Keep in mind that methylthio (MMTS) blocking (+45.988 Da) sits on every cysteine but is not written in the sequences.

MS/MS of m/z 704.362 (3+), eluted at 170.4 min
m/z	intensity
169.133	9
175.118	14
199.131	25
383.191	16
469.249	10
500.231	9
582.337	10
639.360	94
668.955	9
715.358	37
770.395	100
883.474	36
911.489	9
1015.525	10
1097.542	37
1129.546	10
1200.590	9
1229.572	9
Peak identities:
770.395 → y6
639.360 → y5
715.358 → b7
1097.542 → b11
883.474 → y7
383.191 → b4-NH3
175.118 → y1
469.249 → y3
582.337 → y4
1129.546 → y9
1200.590 → y10
500.231 → int PSSVE
911.489 → b9
ID: KSPSSVEPVADMLMGLFFR [99%]
Molecular formula: C95H151N23O27S2
Explained intensity: 86%
Source protein: Importin subunit beta-1 (KAP95, Q06142)
Position in protein: 586-604
Species: Saccharomyces cerevisiae
Observed mass: 2110.064 Da
Stretches of unproven order: K1-E7, P8-V9

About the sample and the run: The origin of the sample is Saccharomyces cerevisiae. Sample details: material: whole cell lysate, affinity pulldown eluate; medium: YPD; time: mid-exponential phase. Protein cleavage by trypsin. Measurements were performed with Q Exactive as the instrument.